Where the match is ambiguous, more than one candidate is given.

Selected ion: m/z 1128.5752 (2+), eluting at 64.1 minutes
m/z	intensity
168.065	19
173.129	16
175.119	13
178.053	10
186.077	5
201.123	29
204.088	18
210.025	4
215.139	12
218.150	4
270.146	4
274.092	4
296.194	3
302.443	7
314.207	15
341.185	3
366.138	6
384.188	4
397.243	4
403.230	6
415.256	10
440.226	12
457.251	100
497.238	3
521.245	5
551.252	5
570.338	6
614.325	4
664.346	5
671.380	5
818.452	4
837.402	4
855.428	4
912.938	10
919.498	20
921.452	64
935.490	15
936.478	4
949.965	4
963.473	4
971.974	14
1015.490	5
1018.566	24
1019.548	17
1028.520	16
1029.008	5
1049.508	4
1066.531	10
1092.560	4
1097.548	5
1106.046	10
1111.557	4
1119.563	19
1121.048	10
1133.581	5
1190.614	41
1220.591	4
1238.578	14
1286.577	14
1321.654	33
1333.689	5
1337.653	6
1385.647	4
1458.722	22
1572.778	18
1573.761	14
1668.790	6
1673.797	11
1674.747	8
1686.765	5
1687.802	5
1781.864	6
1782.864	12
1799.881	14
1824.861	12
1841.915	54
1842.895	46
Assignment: TVLTPATNHMGN[+0.9840]VTFTIPANR, secure, 99%
Mods: deamidation on N12
Molecular formula: C98H158N28O31S
Calculated mass: 2255.1369 Da
Precursor error: -0.4 ppm
Explained intensity: 71%
Source protein: Complement C3 (C3, P01024)
Location: 74-94
Protein's organism: Homo sapiens
Precursor neutral mass: 2255.136 Da
Residues whose order the peaks leave open: T1-V2, P5-A6, P18-N20
Fragment ions:
y4: 457.251
y17²⁺: 921.452
y17: 1841.915
y11: 1190.614
y12: 1321.654
b2: 201.123
y9: 1018.566
y13: 1458.722
y8: 919.498
parent-H2O²⁺: 1119.563
y14: 1572.778
a2: 173.129
y19²⁺: 1028.520
b3: 314.207
b9: 935.490
y18²⁺: 971.974
b17: 1799.881
b12: 1238.578
y1: 175.119
y17-NH3: 1824.861
int(LT): 215.139
b17-NH3: 1782.864
y4-NH3: 440.226
y15: 1673.797
b10: 1066.531
b4: 415.256
y17-NH3²⁺: 912.938
y5: 570.338
b17-H2O: 1781.864
b13: 1337.653
b16-H2O: 1668.790
y6: 671.380
int(PATNH): 521.245
y10: 1133.581
y7: 818.452
y18-NH3²⁺: 963.473
int(PATN): 384.188
b10-NH3: 1049.508
y15²⁺: 837.402
int(TPA): 270.146
b4-H2O: 397.243
b3-H2O: 296.194

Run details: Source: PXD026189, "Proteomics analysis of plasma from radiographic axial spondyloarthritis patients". Species of origin: Homo sapiens. Experimental condition: material: depleted plasma; treatment: adalimumab; clinical group: axial spondyloarthritis, non-responder. Proteolytic enzyme: trypsin. Run on Q Exactive HF.